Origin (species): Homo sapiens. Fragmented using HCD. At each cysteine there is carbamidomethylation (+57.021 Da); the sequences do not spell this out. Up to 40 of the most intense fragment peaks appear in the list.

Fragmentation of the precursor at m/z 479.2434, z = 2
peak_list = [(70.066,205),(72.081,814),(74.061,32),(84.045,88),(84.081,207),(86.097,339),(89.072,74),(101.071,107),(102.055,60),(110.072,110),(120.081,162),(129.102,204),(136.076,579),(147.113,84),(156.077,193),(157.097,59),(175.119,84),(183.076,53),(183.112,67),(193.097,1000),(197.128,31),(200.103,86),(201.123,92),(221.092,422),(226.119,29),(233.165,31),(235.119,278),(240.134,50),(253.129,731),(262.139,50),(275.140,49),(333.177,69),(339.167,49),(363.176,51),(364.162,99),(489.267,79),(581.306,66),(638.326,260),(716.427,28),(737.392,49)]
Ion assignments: 156.08 y1; 253.13 y2; 581.31 y5; 638.33 y6; 737.39 y7; 221.09 b2; 235.12 y2-H2O; 363.18 y3-H2O; 364.16 y3-NH3; 193.10 a2; 129.10 internal VG-CO; 157.10 internal VG; 183.11 internal SI-H2O; 201.12 internal SI; 226.12 internal QP; 70.07 Imm-P; 72.08 Imm-V; 84.05 Imm-Q-NH3; 86.10 Imm-L/I; 101.07 Imm-Q; 110.07 Imm-H; 136.08 Imm-Y
Best hit: GYVGSIQPH
Confidence: near certain
Modified residues: none; Formula: C43H64N12O13; Calculated monoisotopic mass: 956.4716 Da; Precursor mass error: +0.7 ppm; Intensity explained: 82%; Bonds covered: 5 of 8; Source protein: Protein RRP5 homolog (PDCD11, Q14690); Order not fixed by the main ion series: G1-Y2, S5-Q7